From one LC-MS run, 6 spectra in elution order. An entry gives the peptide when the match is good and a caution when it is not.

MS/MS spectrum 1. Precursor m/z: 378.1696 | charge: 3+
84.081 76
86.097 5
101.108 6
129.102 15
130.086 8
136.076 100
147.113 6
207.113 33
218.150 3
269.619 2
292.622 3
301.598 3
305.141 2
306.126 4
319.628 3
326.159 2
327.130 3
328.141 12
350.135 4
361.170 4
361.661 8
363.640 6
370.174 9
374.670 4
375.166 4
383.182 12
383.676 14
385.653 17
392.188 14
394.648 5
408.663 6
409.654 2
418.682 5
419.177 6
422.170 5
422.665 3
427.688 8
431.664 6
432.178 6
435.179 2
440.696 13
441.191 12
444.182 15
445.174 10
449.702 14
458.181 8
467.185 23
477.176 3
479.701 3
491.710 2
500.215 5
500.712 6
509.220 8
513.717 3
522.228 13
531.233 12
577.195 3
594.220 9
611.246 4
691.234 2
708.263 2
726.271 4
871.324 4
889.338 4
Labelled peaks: nothing assigned
Leading candidate: not identified
Measured neutral mass: 1131.487 Da

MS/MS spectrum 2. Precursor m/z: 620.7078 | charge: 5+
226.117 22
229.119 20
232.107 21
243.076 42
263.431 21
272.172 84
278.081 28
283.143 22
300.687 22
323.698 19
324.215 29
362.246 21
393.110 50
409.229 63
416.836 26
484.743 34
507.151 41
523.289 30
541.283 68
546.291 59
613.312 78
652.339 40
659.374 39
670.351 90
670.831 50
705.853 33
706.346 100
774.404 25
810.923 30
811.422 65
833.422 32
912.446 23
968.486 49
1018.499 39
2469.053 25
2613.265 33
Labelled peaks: 272.172 y2 +PR, 409.229 y3 +H, 546.291 y4 +H, 659.374 y5 +I, 774.404 y6 +D, 968.486 y8 +GH, 484.743 y8²⁺, 541.283 y9²⁺ +L, 523.289 b6, 670.351 b7 +F, 833.422 b8 +Y, 1018.499 b10 +QG, 652.339 b7-H2O, 226.117 internal-PAG, 229.119 internal-DI
Leading candidate: TPPAGVFYQGWSATPITN(deam)GALGHDIHHPR with an M+1 precursor (85%); or something else (15%)
Modifications: deamidation on N18; Measured neutral mass: 3098.503 Da (M+1 peak)

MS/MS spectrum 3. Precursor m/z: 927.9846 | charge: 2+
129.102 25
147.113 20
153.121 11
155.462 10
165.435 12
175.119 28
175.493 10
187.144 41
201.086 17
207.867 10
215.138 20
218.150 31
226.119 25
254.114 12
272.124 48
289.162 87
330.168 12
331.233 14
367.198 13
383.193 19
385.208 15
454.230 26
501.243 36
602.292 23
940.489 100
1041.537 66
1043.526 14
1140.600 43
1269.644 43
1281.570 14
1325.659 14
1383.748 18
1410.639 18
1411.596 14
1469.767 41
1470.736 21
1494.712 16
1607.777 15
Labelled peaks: 175.119 y1 +R, 289.162 y2 +N, 501.243 y4 +PD, 602.292 y5 +T, 940.489 y8 +PQI, 1041.537 y9 +T, 1140.600 y10 +V, 1269.644 y11 +E, 1469.767 y13 +SL, 201.086 b2 +EA, 272.124 b3 +A, 385.208 b4 +L, 254.114 b3-H2O, 367.198 b4-H2O, 454.230 b5-H2O, 187.144 internal-IT-CO, 215.138 internal-IT, 226.119 internal-PQ, 330.168 internal-SLE
Leading candidate: EAALSLEVTPQITPDNR with an M+1 precursor (99%)
Modifications: none; Measured neutral mass: 1853.955 Da (M+1 peak)

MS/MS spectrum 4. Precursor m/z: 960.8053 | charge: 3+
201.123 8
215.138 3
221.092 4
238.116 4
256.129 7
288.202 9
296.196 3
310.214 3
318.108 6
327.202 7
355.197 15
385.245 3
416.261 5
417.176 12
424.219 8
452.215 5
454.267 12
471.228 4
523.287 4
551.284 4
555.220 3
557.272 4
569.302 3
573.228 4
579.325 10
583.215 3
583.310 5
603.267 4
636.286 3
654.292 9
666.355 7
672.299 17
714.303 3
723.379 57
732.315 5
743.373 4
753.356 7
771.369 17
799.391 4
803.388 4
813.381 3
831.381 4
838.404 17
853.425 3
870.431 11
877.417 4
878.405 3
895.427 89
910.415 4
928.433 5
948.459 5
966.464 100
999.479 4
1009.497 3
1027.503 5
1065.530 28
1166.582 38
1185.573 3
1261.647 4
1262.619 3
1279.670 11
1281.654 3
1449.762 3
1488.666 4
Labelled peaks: 288.202 y2 +LR, 416.261 y3 +Q, 579.325 y4 +Y, 666.355 y5 +S, 723.379 y6 +G, 838.404 y7 +D, 895.427 y8 +G, 966.464 y9 +A, 1065.530 y10 +V, 1166.582 y11 +T, 1279.670 y12 +L, 1449.762 y14 +GL, 417.176 b3 +VDW(ox), 672.299 b6 +PSA, 771.369 b7 +V, 870.431 b8 +V, 999.479 b9 +E, 1488.666 b16, 877.417 y8-H2O, 878.405 y8-NH3, 948.459 y9-H2O, 1261.647 y12-H2O, 654.292 b6-H2O, 753.356 b7-H2O, 743.373 a7, 201.123 internal-TV, 215.138 internal-LT, 256.129 internal-PSA, 318.108 internal-DW(ox), 355.197 internal-PSAV, 385.245 internal-GLLT, 454.267 internal-PSAVV, 583.310 internal-PSAVVE
Leading candidate: VDW(ox)PSAVVEGGSSGSGLLTVAGDGSYQLR (70%); or something else (30%)
Measured neutral mass: 2879.394 Da

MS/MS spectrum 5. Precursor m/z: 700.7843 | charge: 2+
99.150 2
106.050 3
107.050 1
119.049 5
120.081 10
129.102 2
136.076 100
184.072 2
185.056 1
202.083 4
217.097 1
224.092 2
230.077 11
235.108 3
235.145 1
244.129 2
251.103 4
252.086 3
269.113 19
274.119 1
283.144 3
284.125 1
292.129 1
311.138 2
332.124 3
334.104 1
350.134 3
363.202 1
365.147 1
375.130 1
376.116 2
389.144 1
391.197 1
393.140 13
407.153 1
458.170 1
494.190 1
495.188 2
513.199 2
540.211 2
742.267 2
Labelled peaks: 106.050 y1 +S, 269.113 y2 +Y, 230.077 b2 +ND, 393.140 b3 +Y, 540.211 b4 +F, 742.267 b6 +SD, 251.103 y2-H2O, 375.130 b3-H2O, 376.116 b3-NH3, 202.083 a2, 365.147 a3, 217.097 internal-FS-H2O, 235.108 internal-FS, 244.129 internal-SGV, 274.119 internal-FSG-H2O, 283.144 internal-YF-CO, 292.129 internal-FSG, 311.138 internal-YF, 332.124 internal-FSD-H2O, 350.134 internal-FSD, 391.197 internal-FSGV, 407.153 internal-DFSG, 513.199 internal-DYFS, 120.081 imm. F, 136.076 imm. Y
Leading candidate: NDYFSDFSGVYS (99%)
Modifications: none; Error: -2.0 ppm; Measured neutral mass: 1399.554 Da

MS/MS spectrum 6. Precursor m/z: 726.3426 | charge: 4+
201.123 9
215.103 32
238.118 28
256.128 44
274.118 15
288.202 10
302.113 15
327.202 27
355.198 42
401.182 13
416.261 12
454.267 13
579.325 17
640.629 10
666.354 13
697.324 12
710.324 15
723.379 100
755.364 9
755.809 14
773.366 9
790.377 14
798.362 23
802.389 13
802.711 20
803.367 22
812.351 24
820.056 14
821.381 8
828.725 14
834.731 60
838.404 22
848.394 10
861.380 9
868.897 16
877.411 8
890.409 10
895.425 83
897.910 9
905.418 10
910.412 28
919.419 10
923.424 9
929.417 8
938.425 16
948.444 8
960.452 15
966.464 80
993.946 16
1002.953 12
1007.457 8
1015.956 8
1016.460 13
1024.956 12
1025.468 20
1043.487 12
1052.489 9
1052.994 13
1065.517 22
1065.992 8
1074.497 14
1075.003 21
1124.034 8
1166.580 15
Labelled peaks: 288.202 y2 +LR, 416.261 y3 +Q, 579.325 y4 +Y, 666.354 y5 +S, 723.379 y6 +G, 838.404 y7 +D, 895.425 y8 +G, 966.464 y9 +A, 1065.517 y10 +V, 1166.580 y11 +T, 1024.956 y21²⁺, 1074.497 y22²⁺ +V, 1124.034 y23²⁺ +V, 215.103 b2 +VD, 401.182 b3 +W, 755.364 b7, 821.381 y7-NH3, 877.411 y8-H2O, 948.444 y9-H2O, 1015.956 y21-H2O²⁺, 1016.460 y21-NH3²⁺, 1065.992 y22-NH3²⁺, 201.123 internal-TV, 238.118 internal-PSA-H2O, 256.128 internal-PSA, 274.118 internal-DW-CO, 302.113 internal-DW, 355.198 internal-PSAV, 454.267 internal-PSAVV, 1075.003 y22²⁺ M+1
Leading candidate: VDWPSAVVEGGSSGSGLLTVAGDGSYQLR and a calcium ion in place of two protons (+37.947 Da), position not fixed by the fragments (90%)
Measured neutral mass: 2901.341 Da

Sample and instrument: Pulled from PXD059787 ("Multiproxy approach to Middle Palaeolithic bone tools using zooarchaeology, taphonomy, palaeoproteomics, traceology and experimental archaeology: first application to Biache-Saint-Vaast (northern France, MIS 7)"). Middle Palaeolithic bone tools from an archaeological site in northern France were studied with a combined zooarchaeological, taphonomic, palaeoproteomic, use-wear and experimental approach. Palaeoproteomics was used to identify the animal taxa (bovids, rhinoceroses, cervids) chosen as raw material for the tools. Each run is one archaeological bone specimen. Protein digestion was performed with trypsin. The data were collected using HCD fragmentation.